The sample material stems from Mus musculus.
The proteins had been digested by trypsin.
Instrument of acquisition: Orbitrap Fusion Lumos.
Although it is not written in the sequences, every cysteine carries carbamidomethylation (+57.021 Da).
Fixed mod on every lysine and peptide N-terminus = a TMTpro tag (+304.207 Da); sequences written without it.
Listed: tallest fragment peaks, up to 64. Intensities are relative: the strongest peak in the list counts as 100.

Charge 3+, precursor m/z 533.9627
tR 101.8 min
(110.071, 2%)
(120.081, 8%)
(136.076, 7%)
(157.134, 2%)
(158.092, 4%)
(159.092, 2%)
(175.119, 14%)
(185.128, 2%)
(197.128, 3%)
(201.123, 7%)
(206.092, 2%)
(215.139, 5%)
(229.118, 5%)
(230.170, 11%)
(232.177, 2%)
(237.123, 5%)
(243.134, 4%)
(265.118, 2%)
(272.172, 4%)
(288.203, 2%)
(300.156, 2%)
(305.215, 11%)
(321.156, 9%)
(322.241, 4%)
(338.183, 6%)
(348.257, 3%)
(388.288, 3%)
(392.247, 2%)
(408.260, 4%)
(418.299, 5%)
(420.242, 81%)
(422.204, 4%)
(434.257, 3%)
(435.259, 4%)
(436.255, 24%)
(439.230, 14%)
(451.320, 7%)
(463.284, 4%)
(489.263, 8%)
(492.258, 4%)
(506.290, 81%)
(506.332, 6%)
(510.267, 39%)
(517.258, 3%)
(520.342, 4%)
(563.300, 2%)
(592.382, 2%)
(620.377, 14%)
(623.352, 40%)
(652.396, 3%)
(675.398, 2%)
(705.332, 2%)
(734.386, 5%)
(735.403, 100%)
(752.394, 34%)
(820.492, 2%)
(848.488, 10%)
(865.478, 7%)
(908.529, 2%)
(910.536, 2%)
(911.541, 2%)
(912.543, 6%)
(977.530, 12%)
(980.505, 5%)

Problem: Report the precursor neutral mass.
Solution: Subtract 1.00728 from the m/z and multiply the result by 3: 1598.866 Da.

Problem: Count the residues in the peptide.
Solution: 11 residues in total.

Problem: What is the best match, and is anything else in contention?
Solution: MALDIEIATYR, probability 0.99

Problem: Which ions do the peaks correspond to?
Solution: 735.403 is b4, 623.352 is y5, 510.267 is y4, 752.394 is y6, 436.255 is b1, 620.377 is b3, 439.230 is y3, 175.119 is y1, 977.530 is b6, 305.215 is whole tag, 848.488 is b5, 321.156 is y2-NH3, 201.123 is internal LD-CO, 136.076 is imm. Y, 865.478 is y7, 338.183 is y2, 215.139 is internal IE-CO, 980.505 is y8, 734.386 is y6-H2O, 237.123 is internal TY-CO, 229.118 is internal LD, 422.204 is y3-NH3, 243.134 is internal IE, 408.260 is a1, 158.092 is y1-NH3, 492.258 is y4-H2O, 265.118 is internal TY, 185.128 is internal AL, 592.382 is a3, 157.134 is internal AL-CO, 300.156 is internal ALD, 820.492 is a5

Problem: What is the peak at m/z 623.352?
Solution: It is y5 at m/z 623.352: the last 5 residues (IATYR), charge 1+.

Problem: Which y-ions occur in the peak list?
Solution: y1, y2, y3, y4, y5, y6, y7 and y8.